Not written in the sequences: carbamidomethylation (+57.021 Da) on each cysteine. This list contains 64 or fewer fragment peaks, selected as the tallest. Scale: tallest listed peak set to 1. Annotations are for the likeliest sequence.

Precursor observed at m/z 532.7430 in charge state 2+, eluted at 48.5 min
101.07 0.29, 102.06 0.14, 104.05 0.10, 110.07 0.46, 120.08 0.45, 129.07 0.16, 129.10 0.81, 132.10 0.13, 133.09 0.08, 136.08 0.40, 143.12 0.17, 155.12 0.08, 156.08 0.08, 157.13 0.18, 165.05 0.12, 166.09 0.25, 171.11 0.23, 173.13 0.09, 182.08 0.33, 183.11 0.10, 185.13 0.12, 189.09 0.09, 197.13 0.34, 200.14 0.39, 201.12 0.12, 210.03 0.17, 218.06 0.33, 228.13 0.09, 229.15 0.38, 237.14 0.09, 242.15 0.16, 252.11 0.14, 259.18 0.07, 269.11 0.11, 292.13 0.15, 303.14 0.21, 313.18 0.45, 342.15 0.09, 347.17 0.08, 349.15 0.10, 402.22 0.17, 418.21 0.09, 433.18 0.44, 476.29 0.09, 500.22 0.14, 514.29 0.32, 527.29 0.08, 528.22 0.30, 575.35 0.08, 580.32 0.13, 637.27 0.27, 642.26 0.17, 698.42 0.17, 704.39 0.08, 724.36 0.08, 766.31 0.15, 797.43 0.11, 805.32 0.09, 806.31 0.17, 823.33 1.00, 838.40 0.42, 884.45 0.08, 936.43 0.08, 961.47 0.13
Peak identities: {"y1": 182.08, "y3": 433.18, "y5": 637.27, "y6": 766.31, "y7": 823.33, "y8": 936.43, "b2": 129.07, "b3": 242.15, "y7-H2O": 805.32, "y7-NH3": 806.31, "a2": 101.07, "int. GFH": 342.15, "immonium E": 102.06, "immonium H": 110.07, "immonium F": 120.08, "immonium Y": 136.08}
Interpretation: GAIGEGFHNY
Chance of being right: 99%
Mods: none
Mass error: -0.8 ppm
Explained intensity: 36%
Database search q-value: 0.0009
Source protein: Stearoyl-CoA desaturase 5 (SCD5, Q86SK9)
Measured neutral mass: 1063.471 Da
Residues whose order the peaks leave open: G1-A2, G6-F7, H8-N9

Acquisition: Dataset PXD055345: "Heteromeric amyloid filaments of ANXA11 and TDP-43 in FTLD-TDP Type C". Sample source (organism): Homo sapiens. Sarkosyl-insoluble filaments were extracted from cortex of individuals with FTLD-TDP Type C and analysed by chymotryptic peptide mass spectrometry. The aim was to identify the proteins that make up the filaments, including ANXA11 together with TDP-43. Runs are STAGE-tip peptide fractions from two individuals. Recorded for this sample: material: prefrontal cortex, sarkosyl-insoluble filament extract; clinical group: FTLD-TDP type C; extract: sarkosyl-insoluble, chymotrypsin digest; fraction: 2. Digestion: chymotrypsin. The instrument in this experiment was Q Exactive Plus; ions were fragmented by HCD.